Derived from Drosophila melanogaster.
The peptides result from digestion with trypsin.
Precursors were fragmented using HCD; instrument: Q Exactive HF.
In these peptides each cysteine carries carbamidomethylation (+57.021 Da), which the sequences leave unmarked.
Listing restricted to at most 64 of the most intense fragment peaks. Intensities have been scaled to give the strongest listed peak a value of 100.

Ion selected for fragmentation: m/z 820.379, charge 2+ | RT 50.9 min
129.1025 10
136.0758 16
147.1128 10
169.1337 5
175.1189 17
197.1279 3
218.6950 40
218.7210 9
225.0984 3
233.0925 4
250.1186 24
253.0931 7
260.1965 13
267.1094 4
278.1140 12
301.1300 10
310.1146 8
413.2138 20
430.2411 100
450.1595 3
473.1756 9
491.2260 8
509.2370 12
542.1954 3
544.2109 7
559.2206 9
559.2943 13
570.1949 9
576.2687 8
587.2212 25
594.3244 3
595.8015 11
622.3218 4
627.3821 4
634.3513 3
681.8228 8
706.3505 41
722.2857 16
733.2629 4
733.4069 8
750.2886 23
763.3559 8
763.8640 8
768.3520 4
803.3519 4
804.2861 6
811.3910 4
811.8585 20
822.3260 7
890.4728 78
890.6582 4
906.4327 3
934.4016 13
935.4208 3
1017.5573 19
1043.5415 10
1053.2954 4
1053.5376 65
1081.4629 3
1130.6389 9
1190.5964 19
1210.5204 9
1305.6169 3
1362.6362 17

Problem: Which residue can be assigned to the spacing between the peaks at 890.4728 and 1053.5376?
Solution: The step is 163.0648; tyrosine (Y) has residue mass 163.0633 and matches it.

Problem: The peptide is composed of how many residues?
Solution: It has 14 residues.

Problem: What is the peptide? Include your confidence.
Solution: {"NYGDHYAIFEPGTR": 0.99}

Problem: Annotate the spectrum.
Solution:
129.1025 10 ?
136.0758 16 imm(Y)
147.1128 10 ?
169.1337 5 ?
175.1189 17 y1
197.1279 3 ?
218.6950 40 ?
218.7210 9 ?
225.0984 3 internal DH-CO
233.0925 4 ?
250.1186 24 a2
253.0931 7 internal DH
260.1965 13 ?
267.1094 4 ?
278.1140 12 b2
301.1300 10 internal HY
310.1146 8 internal GDH
413.2138 20 y4-NH3
430.2411 100 y4
450.1595 3 b4
473.1756 9 internal YGDH
491.2260 8 ?
509.2370 12 ?
542.1954 3 ?
544.2109 7 ?
559.2206 9 ?
559.2943 13 ?
570.1949 9 b5-NH3
576.2687 8 ?
587.2212 25 b5
594.3244 3 ?
595.8015 11 y10++
622.3218 4 ?
627.3821 4 ?
634.3513 3 ?
681.8228 8 y12++
706.3505 41 y6
722.2857 16 a6
733.2629 4 b6-NH3
733.4069 8 ?
750.2886 23 b6
763.3559 8 y13++
763.8640 8 y13++ isotope
768.3520 4 ?
803.3519 4 ?
804.2861 6 b7-NH3
811.3910 4 ?
811.8585 20 p-NH3++
822.3260 7 ?
890.4728 78 y8
890.6582 4 ?
906.4327 3 ?
934.4016 13 b8
935.4208 3 ?
1017.5573 19 ?
1043.5415 10 ?
1053.2954 4 ?
1053.5376 65 y9
1081.4629 3 b9
1130.6389 9 ?
1190.5964 19 y10
1210.5204 9 b10
1305.6169 3 y11
1362.6362 17 y12
Probable co-eluting peptide: ELEHIGQVTTVGDLK (2+), giving 147.1128 [y1] | 260.1965 [y2] | 509.2370 [b4] | 622.3218 [b5] | 733.4069 [y7] | 1017.5573 [y10] | 1130.6389 [y11]